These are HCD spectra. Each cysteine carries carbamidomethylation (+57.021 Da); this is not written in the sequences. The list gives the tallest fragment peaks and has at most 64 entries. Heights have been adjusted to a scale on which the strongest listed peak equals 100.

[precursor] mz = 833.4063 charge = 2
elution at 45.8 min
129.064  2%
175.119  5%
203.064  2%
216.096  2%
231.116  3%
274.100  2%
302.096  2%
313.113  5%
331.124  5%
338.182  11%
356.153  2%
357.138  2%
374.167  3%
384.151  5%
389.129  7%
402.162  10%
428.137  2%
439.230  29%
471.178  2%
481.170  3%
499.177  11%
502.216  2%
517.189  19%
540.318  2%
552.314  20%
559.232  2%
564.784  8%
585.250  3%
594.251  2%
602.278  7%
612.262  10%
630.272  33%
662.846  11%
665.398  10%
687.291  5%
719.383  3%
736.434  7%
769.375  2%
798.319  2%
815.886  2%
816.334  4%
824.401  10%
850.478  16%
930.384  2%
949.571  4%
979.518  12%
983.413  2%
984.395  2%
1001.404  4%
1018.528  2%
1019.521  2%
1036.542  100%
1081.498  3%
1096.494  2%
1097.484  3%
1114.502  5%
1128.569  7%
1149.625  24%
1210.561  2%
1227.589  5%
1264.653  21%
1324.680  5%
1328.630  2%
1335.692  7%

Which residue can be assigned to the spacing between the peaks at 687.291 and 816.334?
Spacing 129.043 -> glutamate (E), residue mass 129.043.

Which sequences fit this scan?
GASDADIGENALLTYR (prob. 99%)

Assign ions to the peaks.
y1 at 175.119, y2 at 338.182, y3 at 439.230, y4 at 552.314, y5 at 665.398, y6 at 736.434, y7 at 850.478, y8 at 979.518, y9 at 1036.542, y10 at 1149.625, y11 at 1264.653, y12 at 1335.692, y14++ at 769.375, b2 at 129.064, b3 at 216.096, b4 at 331.124, b5 at 402.162, b6 at 517.189, b7 at 630.272, b8 at 687.291, b9 at 816.334, b10 at 930.384, b12 at 1114.502, b13 at 1227.589, b14 at 1328.630, y9-H2O at 1018.528, y9-NH3 at 1019.521, b4-H2O at 313.113, b5-H2O at 384.151, b6-H2O at 499.177, b7-H2O at 612.262, b9-H2O at 798.319, b11-H2O at 983.413, b11-NH3 at 984.395, b12-H2O at 1096.494, b13-NH3 at 1210.561, a5 at 374.167, a7 at 602.278, precursor-H2O++ at 824.401, internal-DAD at 302.096, internal-SDAD at 389.129